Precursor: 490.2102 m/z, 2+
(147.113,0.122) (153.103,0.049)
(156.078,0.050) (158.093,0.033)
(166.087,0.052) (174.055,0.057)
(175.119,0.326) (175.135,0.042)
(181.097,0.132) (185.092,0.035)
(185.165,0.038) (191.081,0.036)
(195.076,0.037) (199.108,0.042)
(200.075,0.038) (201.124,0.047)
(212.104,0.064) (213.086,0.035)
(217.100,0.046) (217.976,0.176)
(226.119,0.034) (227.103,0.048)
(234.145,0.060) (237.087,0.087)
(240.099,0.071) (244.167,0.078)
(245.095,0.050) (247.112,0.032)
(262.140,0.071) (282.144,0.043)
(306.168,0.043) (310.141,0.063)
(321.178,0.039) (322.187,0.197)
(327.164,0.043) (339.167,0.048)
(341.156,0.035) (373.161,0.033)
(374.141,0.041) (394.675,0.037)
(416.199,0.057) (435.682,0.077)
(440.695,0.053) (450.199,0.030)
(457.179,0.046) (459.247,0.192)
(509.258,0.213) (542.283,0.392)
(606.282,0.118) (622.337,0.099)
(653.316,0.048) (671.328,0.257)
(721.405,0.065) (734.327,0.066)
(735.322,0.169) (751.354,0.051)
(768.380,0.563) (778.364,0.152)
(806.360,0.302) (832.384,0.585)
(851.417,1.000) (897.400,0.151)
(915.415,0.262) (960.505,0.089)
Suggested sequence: M(ox)PEM(ox)HFR [99%]
Formula: C41H62N12O12S2
Bond coverage: 6 of 6
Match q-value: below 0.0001
Source protein: Neuroblast differentiation-associated protein AHNAK (AHNAK, Q09666)
Protein positions: 1057-1063
Measured neutral mass: 978.406 Da
Annotated peaks:
| m/z | ion |
|---|---|
| 158.093 | y1-17 |
| 175.119 | y1 |
| 181.097 | b2-64 |
| 217.100 | a2 |
| 245.095 | b2 |
| 310.141 | b3-64 |
| 322.187 | y2 |
| 374.141 | b3 |
| 459.247 | y3 |
| 542.283 | y4-64 |
| 606.282 | y4 |
| 671.328 | y5-64 |
| 735.322 | y5 |
| 768.380 | y6-64 |
| 832.384 | y6 |

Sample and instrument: The material is from Homo sapiens. The study tests a T2A self-cleaving peptide and a non-cleavable mutant as matched controls for TurboID proximity labeling, so that the protein of interest is present in both experimental and control setups. It is applied to find interactors of the glucocorticoid receptor and the SARS-CoV-2 nucleocapsid and NSP7 proteins in doxycycline-inducible human cells. The sample: material: cells; extract: streptavidin pull-down of biotinylated proteins. Proteins were digested with trypsin. Instrument: Q Exactive HF. Where isotope peaks gave a fragment's charge, it was converted to its singly charged m/z.